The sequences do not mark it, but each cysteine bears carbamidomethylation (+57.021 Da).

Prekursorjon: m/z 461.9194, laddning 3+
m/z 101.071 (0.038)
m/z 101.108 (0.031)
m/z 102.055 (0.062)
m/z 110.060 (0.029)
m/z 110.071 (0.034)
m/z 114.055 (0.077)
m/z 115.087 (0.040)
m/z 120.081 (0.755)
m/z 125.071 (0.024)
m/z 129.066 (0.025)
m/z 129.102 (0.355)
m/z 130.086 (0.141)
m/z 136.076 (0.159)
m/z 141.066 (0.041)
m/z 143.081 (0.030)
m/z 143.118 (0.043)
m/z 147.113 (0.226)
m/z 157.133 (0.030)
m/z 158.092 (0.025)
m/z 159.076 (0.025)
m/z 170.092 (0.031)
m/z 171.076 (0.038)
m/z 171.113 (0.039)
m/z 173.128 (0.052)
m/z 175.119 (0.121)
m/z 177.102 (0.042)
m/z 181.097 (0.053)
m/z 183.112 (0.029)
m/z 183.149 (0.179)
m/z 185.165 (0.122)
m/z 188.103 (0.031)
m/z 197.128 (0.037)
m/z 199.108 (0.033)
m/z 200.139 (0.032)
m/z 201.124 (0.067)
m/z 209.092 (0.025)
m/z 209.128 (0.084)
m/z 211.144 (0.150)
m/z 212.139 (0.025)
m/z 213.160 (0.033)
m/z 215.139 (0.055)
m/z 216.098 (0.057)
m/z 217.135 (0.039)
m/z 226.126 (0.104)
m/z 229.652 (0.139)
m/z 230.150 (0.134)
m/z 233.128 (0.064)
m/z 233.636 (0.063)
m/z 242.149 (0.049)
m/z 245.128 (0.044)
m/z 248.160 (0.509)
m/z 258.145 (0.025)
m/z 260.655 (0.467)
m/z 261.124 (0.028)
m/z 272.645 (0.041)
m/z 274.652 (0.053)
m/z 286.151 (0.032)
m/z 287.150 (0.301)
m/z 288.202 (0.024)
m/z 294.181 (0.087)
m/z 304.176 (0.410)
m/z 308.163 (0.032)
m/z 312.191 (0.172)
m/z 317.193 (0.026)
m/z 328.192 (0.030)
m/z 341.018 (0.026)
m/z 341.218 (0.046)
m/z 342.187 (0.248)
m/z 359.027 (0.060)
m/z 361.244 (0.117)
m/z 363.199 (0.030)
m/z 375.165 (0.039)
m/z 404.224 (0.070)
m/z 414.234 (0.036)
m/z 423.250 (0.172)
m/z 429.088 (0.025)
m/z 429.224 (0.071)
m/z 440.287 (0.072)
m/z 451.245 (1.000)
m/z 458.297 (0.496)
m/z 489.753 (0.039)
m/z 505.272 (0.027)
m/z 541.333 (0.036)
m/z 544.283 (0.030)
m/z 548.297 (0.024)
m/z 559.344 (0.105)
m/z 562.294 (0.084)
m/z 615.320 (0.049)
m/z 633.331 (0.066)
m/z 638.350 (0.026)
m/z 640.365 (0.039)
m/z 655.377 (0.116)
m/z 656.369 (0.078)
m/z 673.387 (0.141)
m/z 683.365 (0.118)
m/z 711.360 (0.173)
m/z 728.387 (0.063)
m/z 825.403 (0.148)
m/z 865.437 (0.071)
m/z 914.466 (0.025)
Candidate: FRFPYNTPLTK (0.99)
Mods: none; Calculated monoisotopic mass: 1382.7347 Da; Precursor mass error: +1.2 ppm; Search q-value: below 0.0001; Protein match: asparagine synthase (glutamine-hydrolyzing) (asnB, B6EHL2); Location: 483-493; Protein's organism: Aliivibrio salmonicida; Order not shown by the fragments: F1-R2
Peak identities:
101.108: imm K
120.081: imm F
129.102: y1-H2O+
130.086: y1-NH3+
136.076: imm Y
147.113: y1+
171.113: int(TP-CO)
181.097: int(TP-H2O)
183.149: int(PL-CO)
188.103: int(NT-CO)
197.128: int(LT-H2O)
199.108: int(TP)
211.144: int(PL)
215.139: int(LT)
216.098: int(NT)
217.135: int(FP-CO)
226.126: b3++
229.652: y4++
230.150: y2-H2O+
233.128: int(PY-CO)
245.128: int(FP)
248.160: y2+
261.124: int(PY)
274.652: b4++
287.150: b2-NH3+
294.181: int(TPL-H2O)
304.176: b2+
312.191: int(TPL)
328.192: y6-H2O++
361.244: y3+
375.165: int(PYN)
423.250: a3+
440.287: y4-H2O+
451.245: b3+
458.297: y4+
541.333: y5-H2O+
548.297: b4+
559.344: y5+
655.377: y6-H2O+
673.387: y6+
683.365: a5+
711.360: b5+
825.403: b6+

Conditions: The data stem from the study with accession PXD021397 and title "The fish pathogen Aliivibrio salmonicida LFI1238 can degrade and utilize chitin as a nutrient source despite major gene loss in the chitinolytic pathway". The sample was taken from Aliivibrio salmonicida LFI1238. Conditions of this sample: strain: LFI1238; medium: minimal medium with 1% beta-chitin as sole carbon source; time: mid-exponential phase. Proteolysis was carried out with trypsin. Spectra were recorded on Q Exactive using HCD fragmentation.